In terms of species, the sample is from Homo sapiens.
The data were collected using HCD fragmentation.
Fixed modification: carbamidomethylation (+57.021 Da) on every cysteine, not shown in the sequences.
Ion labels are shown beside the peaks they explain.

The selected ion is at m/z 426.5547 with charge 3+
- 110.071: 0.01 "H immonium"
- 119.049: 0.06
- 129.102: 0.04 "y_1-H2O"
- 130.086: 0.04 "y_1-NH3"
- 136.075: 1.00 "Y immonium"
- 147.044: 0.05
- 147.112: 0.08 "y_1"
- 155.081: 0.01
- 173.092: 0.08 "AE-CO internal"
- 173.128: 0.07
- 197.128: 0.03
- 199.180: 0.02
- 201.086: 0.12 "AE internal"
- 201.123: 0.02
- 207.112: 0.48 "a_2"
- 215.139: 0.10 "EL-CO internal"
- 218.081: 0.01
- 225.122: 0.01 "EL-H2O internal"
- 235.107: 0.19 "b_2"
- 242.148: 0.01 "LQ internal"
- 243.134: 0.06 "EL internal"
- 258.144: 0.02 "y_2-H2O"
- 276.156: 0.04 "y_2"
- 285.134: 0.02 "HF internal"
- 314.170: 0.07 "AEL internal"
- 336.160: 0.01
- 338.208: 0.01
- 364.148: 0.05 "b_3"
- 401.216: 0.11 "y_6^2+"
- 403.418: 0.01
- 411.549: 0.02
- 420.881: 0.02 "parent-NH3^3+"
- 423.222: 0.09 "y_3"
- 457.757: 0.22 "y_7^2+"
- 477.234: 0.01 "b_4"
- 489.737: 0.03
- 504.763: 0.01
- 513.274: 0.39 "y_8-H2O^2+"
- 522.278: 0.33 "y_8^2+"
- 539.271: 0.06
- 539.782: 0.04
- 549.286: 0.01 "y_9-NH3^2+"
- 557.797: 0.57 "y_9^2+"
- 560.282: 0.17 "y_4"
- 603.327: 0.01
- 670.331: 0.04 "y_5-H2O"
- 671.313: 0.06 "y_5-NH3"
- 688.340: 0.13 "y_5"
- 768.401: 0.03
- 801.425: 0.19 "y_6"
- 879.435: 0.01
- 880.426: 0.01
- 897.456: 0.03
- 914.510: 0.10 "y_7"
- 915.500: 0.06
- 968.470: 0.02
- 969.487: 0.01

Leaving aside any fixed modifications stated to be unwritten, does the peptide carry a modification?
The answer is no.

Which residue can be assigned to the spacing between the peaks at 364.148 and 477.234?
The gap equals 113.086 and corresponds to leucine or isoleucine (L/I), which has a residue mass of 113.084.

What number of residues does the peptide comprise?
Peptide length = 10 residues.

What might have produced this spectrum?
YAELLQHFEK
Confidence in the match: 0.99

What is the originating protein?
Protein VAC14 homolog (VAC14, Q08AM6), residues 748 to 757.

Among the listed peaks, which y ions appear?
y1, y2, y3, y4, y5, y6, y7, y8 and y9.

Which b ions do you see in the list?
b2, b3 and b4.